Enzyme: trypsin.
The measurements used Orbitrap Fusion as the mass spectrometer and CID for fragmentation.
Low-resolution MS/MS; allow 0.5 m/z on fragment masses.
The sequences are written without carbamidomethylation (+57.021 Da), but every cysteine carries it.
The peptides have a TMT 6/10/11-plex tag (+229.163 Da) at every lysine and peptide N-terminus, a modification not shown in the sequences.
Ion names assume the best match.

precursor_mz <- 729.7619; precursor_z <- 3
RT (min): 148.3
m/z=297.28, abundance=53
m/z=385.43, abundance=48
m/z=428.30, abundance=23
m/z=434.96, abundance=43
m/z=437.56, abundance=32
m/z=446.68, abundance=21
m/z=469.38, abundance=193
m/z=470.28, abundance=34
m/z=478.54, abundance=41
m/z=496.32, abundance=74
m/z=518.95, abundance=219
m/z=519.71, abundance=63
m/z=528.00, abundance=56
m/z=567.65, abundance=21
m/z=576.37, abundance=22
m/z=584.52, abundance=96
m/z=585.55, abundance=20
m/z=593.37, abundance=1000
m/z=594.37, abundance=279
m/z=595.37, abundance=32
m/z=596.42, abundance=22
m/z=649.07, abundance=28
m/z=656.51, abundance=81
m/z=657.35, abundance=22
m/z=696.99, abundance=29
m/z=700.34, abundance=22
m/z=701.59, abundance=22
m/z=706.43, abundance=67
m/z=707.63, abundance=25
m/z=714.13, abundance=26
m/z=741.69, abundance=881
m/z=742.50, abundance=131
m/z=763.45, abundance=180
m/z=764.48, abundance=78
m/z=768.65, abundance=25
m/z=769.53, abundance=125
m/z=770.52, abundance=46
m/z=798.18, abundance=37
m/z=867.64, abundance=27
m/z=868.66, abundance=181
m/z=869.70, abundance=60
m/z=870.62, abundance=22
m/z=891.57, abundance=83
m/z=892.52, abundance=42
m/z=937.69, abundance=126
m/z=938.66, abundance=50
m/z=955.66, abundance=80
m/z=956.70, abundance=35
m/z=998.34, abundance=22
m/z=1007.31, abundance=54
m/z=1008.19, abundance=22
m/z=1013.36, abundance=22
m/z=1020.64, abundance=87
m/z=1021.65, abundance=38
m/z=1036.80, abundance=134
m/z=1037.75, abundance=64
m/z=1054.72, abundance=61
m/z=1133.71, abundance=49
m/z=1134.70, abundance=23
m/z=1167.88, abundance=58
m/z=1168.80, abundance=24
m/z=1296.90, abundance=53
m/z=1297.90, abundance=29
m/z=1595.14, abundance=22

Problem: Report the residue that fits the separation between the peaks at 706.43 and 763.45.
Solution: They sit 57.02 apart, and that matches glycine (G) (residue mass 57.02).

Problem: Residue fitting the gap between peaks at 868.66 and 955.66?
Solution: The peaks are 87.00 apart, matching serine (S) with residue mass 87.03.

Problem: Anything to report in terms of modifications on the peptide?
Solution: None to report.

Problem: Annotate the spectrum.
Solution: y5(2+) at 297.28; y4 at 496.32; y5-17 at 576.37; b9(2+) at 584.52; y5 at 593.37; y5 iso1 at 594.37; b10(2+) at 649.07; b4 at 656.51; b4 iso1 at 657.35; y6 at 706.43; b12(2+) at 741.69; y7 at 763.45; y7 iso1 at 764.48; b5 at 769.53; b5 iso1 at 770.52; b13(2+) at 798.18; b6 at 868.66; b6 iso1 at 869.70; y8 at 891.57; y8 iso1 at 892.52; b7-18 at 937.69; b7 at 955.66; b7 iso1 at 956.70; b17(2+) at 1007.31; y9 at 1020.64; y9 iso1 at 1021.65; b8-18 at 1036.80; b8-18 iso1 at 1037.75; b8 at 1054.72; y10 at 1133.71; y10 iso1 at 1134.70; b9 at 1167.88; b9 iso1 at 1168.80; b10 at 1296.90; b10 iso1 at 1297.90; b13 at 1595.14

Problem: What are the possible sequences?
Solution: LAELLVSVLEQGLPPSHR
ID confidence: 99%

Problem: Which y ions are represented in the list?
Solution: y4, y5, y6, y7, y8, y9 and y10.